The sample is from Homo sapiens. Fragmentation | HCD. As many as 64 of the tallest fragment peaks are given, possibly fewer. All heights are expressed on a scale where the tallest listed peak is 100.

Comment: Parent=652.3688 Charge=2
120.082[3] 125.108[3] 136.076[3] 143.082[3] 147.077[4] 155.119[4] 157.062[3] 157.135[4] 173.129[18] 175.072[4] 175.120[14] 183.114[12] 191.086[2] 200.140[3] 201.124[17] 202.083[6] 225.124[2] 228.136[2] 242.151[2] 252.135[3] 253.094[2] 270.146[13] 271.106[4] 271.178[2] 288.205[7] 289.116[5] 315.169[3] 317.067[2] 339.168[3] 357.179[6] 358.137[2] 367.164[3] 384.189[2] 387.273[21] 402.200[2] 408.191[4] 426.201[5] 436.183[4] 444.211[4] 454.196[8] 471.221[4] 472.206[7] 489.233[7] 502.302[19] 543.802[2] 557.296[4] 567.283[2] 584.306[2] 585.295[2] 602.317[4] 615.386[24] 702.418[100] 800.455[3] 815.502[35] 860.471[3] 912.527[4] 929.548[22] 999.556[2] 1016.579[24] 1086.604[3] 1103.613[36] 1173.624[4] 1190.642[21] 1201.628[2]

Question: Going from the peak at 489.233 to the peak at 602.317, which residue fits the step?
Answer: That is a gap of 113.084, so it matches leucine or isoleucine (L/I) (residue mass 113.084).

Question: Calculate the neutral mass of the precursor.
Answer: Computed: 1302.723 Da. Method: (m/z − 1.00728) × 2.

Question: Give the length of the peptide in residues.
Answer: It contains 12 residues.

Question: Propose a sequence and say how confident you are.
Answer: LSSSNLSLDVLR - confident

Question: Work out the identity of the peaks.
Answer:
internal SS-CO 147.077
internal SS-H2O 157.062
a2 173.129
internal SS 175.072
y1 175.120
b2-H2O 183.114
internal NL-CO 200.140
b2 201.124
internal SN 202.083
internal NL 228.136
b3-H2O 270.146
internal SSN-H2O 271.106
y2-NH3 271.178
y2 288.205
internal SSN 289.116
internal SNL 315.169
b4-H2O 357.179
y3 387.273
internal SSNL 402.200
b5-H2O 471.221
b5-NH3 472.206
b5 489.233
y4 502.302
b6-H2O 584.306
b6-NH3 585.295
b6 602.317
y5 615.386
y6 702.418
y7 815.502
y8-NH3 912.527
y8 929.548
y9-NH3 999.556
y9 1016.579
y10 1103.613
y11-NH3 1173.624
y11 1190.642